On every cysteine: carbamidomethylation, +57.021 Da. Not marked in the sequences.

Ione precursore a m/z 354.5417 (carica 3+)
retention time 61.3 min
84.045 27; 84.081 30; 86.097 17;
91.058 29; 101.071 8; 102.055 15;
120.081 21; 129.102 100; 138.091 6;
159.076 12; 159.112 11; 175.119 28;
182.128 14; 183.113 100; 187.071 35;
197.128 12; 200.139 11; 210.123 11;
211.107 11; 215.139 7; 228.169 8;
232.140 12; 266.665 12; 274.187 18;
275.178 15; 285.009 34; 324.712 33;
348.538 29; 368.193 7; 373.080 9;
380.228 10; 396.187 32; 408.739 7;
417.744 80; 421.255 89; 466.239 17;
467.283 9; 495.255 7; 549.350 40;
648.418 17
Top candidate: QVGEVKFVR
Estimated probability: 0.99
Modified residues: none
Monoisotopic mass: 1060.6029 Da
Intensity explained: 62%
Bonds covered: 7 of 8
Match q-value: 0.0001
Precursor neutral mass: 1060.603 Da
Stretches of unproven order: G3-E4
Assigned peaks: 175.119 (y1), 274.187 (y2), 421.255 (y3), 549.350 (y4), 275.178 (y4++), 648.418 (y5), 324.712 (y5++), 417.744 (y7++), 467.283 (y8++), 266.665 (y4-NH3++), 380.228 (y6-H2O++), 408.739 (y7-H2O++), 210.123 (b2-H2O), 211.107 (b2-NH3), 396.187 (b4-H2O), 495.255 (b5-H2O), 101.071 (a1), 200.139 (a2), 348.538 (parent-H2O+++), 159.076 (internal GE-CO), 187.071 (internal GE), 228.169 (internal VK), 84.045 (E-H2O immonium), 84.081 (K-NH3 immonium), 102.055 (E immonium), 120.081 (F immonium)

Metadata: Species in the dataset: Homo sapiens and Mus musculus. Proteins were proteolysed with trypsin. Acquired on Q Exactive.